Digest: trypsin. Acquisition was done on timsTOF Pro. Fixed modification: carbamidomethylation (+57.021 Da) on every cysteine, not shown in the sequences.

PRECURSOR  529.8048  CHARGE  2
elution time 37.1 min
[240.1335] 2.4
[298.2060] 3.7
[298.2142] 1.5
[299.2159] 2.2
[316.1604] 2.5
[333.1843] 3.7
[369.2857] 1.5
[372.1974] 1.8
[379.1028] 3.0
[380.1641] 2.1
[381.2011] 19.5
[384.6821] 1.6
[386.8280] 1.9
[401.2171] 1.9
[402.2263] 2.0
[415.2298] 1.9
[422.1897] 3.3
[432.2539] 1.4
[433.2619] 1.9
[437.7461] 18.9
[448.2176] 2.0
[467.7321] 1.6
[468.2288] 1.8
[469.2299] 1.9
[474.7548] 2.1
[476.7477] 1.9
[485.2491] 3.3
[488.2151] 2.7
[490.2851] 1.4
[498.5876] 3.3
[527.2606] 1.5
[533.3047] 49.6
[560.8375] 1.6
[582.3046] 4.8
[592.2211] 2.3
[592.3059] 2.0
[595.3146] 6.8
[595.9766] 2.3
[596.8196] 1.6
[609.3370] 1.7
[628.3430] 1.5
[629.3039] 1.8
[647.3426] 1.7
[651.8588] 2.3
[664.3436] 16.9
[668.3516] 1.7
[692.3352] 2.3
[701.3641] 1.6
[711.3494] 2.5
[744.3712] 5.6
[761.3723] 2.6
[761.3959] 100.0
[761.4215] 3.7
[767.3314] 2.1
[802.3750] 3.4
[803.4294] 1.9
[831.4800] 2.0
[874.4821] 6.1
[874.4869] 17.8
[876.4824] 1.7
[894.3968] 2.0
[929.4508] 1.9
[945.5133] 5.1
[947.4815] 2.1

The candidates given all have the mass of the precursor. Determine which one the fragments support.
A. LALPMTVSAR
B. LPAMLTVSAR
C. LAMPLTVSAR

A - LALPMTVSAR.

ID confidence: confident, 99%
Ions assigned: 298.2142 -> b3, 316.1604 -> y3-NH3, 333.1843 -> y3, 372.1974 -> y7-H2O++, 381.2011 -> y7++, 415.2298 -> y4-NH3, 432.2539 -> y4, 437.7461 -> y8++, 533.3047 -> y5, 609.3370 -> b6-H2O, 664.3436 -> y6, 744.3712 -> y7-NH3, 761.3959 -> y7, 874.4821 -> y8, 945.5133 -> y9